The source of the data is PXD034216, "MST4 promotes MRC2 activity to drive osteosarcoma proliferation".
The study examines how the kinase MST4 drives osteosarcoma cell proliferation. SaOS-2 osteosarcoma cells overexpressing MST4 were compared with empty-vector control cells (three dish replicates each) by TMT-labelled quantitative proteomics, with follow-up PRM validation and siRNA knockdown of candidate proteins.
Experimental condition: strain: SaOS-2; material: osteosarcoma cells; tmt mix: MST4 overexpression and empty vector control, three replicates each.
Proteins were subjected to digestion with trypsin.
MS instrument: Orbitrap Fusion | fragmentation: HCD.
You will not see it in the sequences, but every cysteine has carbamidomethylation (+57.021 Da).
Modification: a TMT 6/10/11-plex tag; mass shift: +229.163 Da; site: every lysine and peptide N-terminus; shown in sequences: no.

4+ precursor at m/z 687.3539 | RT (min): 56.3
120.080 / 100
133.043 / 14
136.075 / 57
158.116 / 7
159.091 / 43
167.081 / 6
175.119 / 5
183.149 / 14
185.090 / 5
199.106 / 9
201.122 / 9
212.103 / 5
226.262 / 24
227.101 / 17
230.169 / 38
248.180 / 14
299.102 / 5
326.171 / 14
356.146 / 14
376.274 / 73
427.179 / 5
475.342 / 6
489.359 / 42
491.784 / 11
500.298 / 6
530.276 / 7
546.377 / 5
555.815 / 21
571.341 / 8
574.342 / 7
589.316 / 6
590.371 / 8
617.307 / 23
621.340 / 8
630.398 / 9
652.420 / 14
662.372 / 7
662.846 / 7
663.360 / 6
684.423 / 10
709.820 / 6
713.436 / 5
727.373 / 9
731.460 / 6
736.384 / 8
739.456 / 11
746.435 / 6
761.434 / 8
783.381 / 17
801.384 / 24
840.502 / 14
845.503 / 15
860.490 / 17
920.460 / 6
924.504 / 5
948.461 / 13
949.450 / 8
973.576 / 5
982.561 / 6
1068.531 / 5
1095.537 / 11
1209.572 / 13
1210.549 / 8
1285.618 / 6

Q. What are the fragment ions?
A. 376.274 (y(1) +K), 489.359 (y(2) +L), 652.420 (y(3) +Y), 739.456 (y(4) +S), 840.502 (y(5) +T), 530.276 (b(3) +EGN), 617.307 (b(4) +S), 801.384 (b(6) +PS), 948.461 (b(7) +F), 1095.537 (b(8) +F), 1209.572 (b(9) +N), 783.381 (b(6)-H2O), 589.316 (a(4)), 920.460 (a(7)), 167.081 (internal SP-H2O), 185.090 (internal SP), 199.106 (internal PE-CO), 201.122 (internal TV), 212.103 (internal NP), 227.101 (internal PE), 356.146 (internal PEE), 427.179 (internal PEEA), 120.080 (immonium F), 136.075 (immonium Y), 230.169 (cleaved tag)

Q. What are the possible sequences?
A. {"EGNSPSFFNPEEAATVTSYLK": "very strong"}

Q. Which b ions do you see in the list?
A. b3, b4, b6, b7, b8 and b9.

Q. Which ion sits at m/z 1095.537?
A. That peak, m/z 1095.537, is b(8): the first 8 residues (EGNSPSFF), charge 1+.